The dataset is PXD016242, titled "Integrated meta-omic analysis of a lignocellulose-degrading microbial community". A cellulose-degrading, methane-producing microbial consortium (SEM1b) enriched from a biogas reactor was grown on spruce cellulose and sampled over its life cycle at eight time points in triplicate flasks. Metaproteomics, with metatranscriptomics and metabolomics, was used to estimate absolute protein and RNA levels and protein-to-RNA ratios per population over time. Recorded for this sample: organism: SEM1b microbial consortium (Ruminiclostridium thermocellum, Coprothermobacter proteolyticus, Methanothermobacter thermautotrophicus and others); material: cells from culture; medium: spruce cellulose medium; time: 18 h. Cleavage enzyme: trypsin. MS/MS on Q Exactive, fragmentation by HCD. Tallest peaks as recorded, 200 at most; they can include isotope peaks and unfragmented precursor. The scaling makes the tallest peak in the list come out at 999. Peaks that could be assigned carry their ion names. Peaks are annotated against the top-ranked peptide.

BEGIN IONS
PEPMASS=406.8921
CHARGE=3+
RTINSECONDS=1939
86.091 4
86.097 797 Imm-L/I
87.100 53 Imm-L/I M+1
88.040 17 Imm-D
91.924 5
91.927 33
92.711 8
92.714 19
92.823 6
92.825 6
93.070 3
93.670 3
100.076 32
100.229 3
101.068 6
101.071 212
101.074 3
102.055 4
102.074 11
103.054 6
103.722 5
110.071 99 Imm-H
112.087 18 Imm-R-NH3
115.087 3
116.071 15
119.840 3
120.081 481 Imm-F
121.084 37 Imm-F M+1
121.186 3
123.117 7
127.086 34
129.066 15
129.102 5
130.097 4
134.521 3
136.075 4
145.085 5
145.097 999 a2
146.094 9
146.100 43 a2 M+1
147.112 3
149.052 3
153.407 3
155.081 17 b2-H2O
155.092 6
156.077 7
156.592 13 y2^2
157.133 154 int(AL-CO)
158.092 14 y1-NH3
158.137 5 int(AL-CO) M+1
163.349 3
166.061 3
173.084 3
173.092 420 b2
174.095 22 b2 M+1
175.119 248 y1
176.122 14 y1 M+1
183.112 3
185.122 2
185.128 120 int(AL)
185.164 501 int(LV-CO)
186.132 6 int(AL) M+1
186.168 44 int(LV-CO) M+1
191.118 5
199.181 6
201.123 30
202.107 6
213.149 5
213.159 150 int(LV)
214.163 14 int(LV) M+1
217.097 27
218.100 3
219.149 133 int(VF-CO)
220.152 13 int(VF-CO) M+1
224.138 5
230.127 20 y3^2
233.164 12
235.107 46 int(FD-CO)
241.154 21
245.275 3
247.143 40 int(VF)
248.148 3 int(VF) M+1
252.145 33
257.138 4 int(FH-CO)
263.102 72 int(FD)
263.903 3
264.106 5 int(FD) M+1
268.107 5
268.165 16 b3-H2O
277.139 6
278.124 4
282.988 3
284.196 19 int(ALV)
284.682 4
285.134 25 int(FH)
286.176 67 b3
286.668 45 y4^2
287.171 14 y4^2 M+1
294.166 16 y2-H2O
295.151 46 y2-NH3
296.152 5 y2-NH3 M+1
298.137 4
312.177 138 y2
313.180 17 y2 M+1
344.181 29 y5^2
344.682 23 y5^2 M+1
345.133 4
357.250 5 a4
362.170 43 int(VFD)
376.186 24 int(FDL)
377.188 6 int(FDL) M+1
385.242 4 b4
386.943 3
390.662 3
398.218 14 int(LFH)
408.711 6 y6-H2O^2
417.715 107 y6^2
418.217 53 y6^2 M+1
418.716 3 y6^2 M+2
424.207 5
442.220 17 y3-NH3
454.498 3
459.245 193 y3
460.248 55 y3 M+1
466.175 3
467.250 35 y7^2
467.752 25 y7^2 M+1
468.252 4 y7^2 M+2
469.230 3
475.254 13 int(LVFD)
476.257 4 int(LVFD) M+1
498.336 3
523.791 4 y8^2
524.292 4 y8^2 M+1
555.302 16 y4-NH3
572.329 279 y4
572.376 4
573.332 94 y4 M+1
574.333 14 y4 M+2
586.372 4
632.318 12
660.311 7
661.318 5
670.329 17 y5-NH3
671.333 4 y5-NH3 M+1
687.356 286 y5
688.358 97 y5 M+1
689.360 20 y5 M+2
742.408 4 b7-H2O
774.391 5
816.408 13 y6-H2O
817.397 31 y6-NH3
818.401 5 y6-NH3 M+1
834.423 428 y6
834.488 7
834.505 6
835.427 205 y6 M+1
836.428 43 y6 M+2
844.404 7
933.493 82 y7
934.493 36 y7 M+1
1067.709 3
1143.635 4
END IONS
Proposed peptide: TALVFDLFHR - 99%
Modified residues: none
Calculated monoisotopic mass: 1217.6557 Da
Species: Coprothermobacter proteolyticus
Order not fixed by the main ion series: T1-A2